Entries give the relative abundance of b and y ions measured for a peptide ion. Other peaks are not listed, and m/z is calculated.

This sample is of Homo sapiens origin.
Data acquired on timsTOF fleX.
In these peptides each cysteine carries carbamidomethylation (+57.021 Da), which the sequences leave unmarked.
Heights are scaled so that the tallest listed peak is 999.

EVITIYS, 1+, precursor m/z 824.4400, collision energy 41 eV
269.113 594 y2
342.202 641 b3
382.197 377 y3
443.250 999 b4
483.245 339 y4
556.334 254 b5
596.329 434 y5
719.397 519 b6

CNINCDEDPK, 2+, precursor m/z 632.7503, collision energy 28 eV
244.166 983 y2
359.193 743 y3
388.165 589 b3
603.262 201 y5
763.293 558 y6
877.336 403 y7
906.308 418 b7
990.420 999 y8
1021.335 519 b8

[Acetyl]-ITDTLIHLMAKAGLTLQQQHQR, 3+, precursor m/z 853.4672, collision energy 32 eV
805.433 907 y14 2+
811.453 986 b15 2+
836.451 605 b7
1060.083 999 b19 2+
1151.613 986 b10
1151.626 460 y20 2+
1151.628 868 y9